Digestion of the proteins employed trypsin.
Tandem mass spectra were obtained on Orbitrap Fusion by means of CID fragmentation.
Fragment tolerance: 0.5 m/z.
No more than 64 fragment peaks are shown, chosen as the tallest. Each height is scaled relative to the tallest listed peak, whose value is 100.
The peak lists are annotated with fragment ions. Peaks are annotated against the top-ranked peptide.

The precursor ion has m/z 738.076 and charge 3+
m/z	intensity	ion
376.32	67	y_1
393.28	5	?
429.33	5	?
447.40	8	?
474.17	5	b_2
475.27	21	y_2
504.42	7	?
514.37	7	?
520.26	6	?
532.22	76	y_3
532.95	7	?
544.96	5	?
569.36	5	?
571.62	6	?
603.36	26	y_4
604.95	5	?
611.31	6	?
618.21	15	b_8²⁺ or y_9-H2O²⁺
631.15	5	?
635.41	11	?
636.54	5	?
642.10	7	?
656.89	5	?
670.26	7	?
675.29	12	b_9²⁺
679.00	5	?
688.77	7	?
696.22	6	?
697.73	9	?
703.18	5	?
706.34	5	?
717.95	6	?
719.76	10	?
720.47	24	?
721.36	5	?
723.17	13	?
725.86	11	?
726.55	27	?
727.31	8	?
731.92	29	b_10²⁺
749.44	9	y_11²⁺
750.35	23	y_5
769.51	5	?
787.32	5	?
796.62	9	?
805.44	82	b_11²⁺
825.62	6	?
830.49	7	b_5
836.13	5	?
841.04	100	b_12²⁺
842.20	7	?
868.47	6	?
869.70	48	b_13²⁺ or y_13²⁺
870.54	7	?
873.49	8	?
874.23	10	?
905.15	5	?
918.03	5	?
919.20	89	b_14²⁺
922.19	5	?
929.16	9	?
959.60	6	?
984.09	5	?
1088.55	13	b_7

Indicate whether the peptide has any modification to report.
Affirmative: a TMT 6/10/11-plex tag on the N-terminus and a TMT 6/10/11-plex tag on K15.

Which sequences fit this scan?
{"[TMT6plex]-LMQLDEEFNLFAGVK[TMT6plex]": "near certain, 99%"}

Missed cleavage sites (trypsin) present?
Missed cleavages: none.